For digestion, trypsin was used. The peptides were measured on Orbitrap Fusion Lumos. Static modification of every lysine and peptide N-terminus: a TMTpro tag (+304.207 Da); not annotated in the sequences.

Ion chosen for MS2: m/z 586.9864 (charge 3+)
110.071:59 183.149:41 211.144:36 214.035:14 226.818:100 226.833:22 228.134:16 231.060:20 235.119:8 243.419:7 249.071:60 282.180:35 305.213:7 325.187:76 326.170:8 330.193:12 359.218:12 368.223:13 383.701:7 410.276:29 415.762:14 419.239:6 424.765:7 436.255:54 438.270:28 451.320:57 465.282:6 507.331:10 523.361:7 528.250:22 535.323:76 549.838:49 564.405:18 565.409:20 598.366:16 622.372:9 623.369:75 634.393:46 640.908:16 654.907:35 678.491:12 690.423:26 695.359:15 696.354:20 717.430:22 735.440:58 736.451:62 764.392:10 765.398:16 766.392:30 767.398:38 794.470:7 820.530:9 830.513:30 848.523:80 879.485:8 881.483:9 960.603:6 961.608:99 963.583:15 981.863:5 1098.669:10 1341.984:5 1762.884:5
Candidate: MVVTLIHPIAMDD
Estimated confidence: 99%
Not ruled out: n/a
Modifications: only the fixed ones
Elemental formula: C72[13C]7H132N16[15N]2O22S2
Calculated mass: 1757.9381 Da
Cleavages seen: 11 of 12
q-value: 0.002
Measured neutral mass: 1757.937 Da
Cleavage: one end was not made by the enzyme
Stretches of unproven order: none
Peaks accounted for: 110.07 (immonium H) | 183.15 (internal PI-CO) | 211.14 (internal PI) | 231.06 (y2-H2O) | 235.12 (internal HP) | 249.07 (y2) | 282.18 (internal PIA) | 305.21 (whole tag) | 419.24 (internal HPIA) | 436.26 (b1) | 465.28 (internal TLIH) | 507.33 (a2) | 528.25 (internal PIAMD) | 535.32 (b2) | 549.84 (b7²⁺) | 598.37 (b8²⁺) | 634.39 (b3) | 654.91 (b9²⁺) | 690.42 (b10²⁺) | 717.43 (b4-H2O) | 735.44 (b4) | 820.53 (a5) | 830.51 (b5-H2O) | 848.52 (b5) | 961.61 (b6) | 1098.67 (b7)